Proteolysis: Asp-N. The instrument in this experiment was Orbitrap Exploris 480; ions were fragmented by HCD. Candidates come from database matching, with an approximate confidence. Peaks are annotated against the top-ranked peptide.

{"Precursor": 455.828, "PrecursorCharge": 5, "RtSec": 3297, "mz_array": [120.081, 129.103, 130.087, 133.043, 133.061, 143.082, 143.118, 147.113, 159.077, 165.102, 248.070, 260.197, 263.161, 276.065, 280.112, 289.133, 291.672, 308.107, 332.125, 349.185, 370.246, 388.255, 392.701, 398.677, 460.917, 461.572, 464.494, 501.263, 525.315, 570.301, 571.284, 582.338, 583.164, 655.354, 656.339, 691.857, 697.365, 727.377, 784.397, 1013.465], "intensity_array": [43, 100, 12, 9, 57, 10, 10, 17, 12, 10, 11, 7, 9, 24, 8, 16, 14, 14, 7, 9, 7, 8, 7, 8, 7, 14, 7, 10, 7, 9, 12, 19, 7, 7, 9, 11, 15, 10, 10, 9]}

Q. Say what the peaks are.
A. y1+ +K (147.113), y2+ +L (260.197), y3+ +Q (388.255), y4+ +H (525.315), y4++ (263.161), y5+ +G (582.338), y5++ (291.672), y10++ (570.301), y12++ +GI (655.354), y13+++ +A (460.917), b2+ +DC(+57.02) (276.065), b4+ +FC(+57.02) (583.164), y1-H2O+ (129.103), y1-NH3+ (130.087), y3-H2O+ (370.246), a2+ (248.070), imm F (120.081), imm C(cam) (133.043)

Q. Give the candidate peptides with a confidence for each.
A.
- DC(+57.02)FC(+57.02)KIAAGIKNNSNGHQLK, 99%

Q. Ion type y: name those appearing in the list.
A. y1, y2, y3, y4, y5, y10, y12 and y13.

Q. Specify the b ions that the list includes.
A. b2 and b4.

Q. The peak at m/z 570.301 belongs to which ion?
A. The signal at m/z 570.301 is annotated y10++: the last 10 residues (KNNSNGHQLK), charge 2+.